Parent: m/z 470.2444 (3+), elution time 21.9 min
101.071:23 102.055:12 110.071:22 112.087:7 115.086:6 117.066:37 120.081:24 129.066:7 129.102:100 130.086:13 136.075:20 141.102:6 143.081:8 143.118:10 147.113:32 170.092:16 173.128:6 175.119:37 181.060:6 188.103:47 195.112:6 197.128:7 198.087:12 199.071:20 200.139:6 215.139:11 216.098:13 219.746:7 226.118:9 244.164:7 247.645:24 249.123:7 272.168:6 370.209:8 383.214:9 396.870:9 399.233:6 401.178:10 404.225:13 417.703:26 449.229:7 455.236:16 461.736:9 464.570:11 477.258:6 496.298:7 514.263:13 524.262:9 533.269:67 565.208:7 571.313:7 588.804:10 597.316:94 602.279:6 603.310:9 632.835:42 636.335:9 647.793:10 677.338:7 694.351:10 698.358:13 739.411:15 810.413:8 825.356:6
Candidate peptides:
1. (cam)-SAKEEIAEYRR (prob. 0.60)
Peak labels: y1 175.119, y3^2 247.645, y6^2 404.225, y8^2 533.269, y9^2 597.316, y10^2 632.835, b2 216.098, b5 602.279, y3-NH3 477.258, y5-NH3 677.338, y8-H2O^2 524.262, y9-NH3^2 588.804, b2-H2O 198.087, a1 117.066, a2 188.103, p-NH3^3 464.570, AK internal 200.139, imm. E 102.055, imm. R-NH3 112.087, imm. Y 136.075

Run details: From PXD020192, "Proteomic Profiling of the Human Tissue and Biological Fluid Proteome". The sample derives from Homo sapiens. Label-free LC-MS/MS profiling of the normal human proteome across histologically normal tissues and organs collected at autopsy, combined with biological fluid data from healthy individuals. Tissues were pooled by tissue type and processed in duplicate; the runs here cover two brain regions. Sample conditions: material: frontal cortex; clinical group: normal. Protease: trypsin. Measured on Q Exactive HF (HCD).